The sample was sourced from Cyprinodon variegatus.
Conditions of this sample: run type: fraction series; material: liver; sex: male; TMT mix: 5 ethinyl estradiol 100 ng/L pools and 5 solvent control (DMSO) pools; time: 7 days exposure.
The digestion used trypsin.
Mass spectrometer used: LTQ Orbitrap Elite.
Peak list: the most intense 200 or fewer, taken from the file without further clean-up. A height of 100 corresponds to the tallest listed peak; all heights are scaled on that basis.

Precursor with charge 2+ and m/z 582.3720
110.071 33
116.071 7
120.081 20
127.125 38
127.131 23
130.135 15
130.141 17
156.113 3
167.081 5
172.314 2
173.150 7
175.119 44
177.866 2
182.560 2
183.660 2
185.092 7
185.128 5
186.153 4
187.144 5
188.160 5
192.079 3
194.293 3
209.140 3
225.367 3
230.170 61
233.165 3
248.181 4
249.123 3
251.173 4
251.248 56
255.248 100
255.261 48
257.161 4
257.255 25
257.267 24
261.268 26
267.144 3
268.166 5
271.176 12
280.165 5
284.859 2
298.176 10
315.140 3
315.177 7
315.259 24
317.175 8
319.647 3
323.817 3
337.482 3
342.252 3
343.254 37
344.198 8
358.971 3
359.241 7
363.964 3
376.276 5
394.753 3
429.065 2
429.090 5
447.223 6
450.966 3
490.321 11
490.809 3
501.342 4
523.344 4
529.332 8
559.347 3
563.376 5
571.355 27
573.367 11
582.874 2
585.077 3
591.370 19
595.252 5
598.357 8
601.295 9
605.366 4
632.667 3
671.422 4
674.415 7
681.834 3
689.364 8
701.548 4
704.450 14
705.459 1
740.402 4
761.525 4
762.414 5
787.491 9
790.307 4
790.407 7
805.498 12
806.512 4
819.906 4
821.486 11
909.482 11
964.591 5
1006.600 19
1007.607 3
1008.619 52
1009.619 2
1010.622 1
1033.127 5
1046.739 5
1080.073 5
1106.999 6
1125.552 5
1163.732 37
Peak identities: 175.119 [y1+], 359.241 [y3+], 573.367 [y5+], 674.415 [y6+], 821.486 [y7+], 343.254 [b1+], 490.321 [b2+], 591.370 [b3+], 704.450 [b4+], 805.498 [b5+], 271.176 [y2-NH3+], 787.491 [b5-H2O+], 315.259 [a1+], 563.376 [a3+], 1163.732 [p+], 120.081 [imm F], 230.170 [tag ion], 127.125 [tag reporter], 127.131 [tag reporter], 130.135 [tag reporter], 130.141 [tag reporter], 705.459 [b4+ 13C]
Call: (+229.16)-LFTLTALR, 99%
Chemical formula: C52[13C]4H95N12[15N]O13; Error: +1.5 ppm; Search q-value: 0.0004; Residues the ladder does not order: A6-L7